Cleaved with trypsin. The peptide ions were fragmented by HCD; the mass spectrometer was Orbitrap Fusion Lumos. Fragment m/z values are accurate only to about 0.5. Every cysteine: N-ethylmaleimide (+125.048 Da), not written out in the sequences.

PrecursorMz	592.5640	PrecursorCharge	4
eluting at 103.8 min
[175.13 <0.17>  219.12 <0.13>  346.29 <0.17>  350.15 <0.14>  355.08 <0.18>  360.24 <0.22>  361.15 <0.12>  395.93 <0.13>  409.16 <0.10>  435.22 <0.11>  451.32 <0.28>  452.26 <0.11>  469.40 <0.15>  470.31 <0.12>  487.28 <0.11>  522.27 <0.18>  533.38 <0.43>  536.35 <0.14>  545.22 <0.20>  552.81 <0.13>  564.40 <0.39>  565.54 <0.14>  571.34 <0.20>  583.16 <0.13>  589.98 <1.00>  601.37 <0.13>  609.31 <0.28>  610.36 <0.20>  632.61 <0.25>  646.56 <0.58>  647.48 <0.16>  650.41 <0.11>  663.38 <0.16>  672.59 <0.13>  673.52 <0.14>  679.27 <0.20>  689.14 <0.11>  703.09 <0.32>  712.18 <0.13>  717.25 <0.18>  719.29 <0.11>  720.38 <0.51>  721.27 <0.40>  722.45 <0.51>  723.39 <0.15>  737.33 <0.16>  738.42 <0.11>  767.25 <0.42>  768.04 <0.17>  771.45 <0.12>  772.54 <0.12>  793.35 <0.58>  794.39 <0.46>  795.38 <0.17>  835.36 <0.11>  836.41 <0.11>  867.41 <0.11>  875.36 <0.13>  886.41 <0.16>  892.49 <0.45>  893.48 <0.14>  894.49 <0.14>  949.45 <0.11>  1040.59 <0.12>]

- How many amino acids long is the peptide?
  The peptide is 20 residues long.

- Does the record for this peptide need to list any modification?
  Yes, report oxidation on M18.

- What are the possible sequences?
  #1 HGDDLRQDQLILQIISLM[Oxidation]DK, 0.99

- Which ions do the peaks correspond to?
  589.98 is b10++ | 646.56 is b11++ | 722.45 is y6 | 533.38 is b9++ | 767.25 is b13++ | 703.09 is b12++ | 609.31 is y5 | 522.27 is y4 | 723.39 is y6 isotope | 835.36 is y7 | 409.16 is y3

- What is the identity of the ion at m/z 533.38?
  The peak at m/z 533.38 is the ion b9++, which here means the first 9 residues (HGDDLRQDQ), charge 2+.

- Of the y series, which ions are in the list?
  y3, y4, y5, y6 and y7.